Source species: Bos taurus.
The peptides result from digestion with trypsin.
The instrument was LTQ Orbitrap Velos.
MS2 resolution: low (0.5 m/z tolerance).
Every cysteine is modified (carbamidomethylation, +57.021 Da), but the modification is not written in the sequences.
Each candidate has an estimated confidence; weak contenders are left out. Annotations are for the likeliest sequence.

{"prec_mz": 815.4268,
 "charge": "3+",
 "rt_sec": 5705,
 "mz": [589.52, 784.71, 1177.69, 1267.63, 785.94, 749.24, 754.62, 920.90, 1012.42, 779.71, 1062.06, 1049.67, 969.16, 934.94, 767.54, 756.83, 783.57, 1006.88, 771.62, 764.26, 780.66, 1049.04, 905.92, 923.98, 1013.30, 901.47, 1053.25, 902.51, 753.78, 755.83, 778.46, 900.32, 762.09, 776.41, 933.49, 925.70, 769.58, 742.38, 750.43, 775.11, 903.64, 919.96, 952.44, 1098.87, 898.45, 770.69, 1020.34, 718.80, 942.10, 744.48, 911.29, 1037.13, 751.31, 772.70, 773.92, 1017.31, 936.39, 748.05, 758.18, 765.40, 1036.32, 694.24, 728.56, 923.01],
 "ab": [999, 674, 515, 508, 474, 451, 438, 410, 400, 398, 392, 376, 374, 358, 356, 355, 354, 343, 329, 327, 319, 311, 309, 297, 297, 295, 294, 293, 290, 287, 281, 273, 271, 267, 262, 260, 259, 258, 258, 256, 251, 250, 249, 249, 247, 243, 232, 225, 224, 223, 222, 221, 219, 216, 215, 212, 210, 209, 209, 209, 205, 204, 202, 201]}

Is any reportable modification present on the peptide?
Yes, this peptide has oxidation on M14.

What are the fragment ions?
| m/z | ion |
|---|---|
| 749.24 | y6 |
| 750.43 | y6 M+1 |
| 756.83 | b14++ |
| 784.71 | y13++ |
| 920.90 | y16++ |
| 933.49 | y8 |
| 969.16 | b18++ |
| 1012.42 | b19++ |
| 1049.04 | y19++ |
| 1062.06 | b20++ |
| 1098.87 | y20++ |
| 1177.69 | y10 |
| 1267.63 | b12 |

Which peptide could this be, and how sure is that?
TFVAADGKSYQVPM[Oxidation]LAQLSVFR [99%]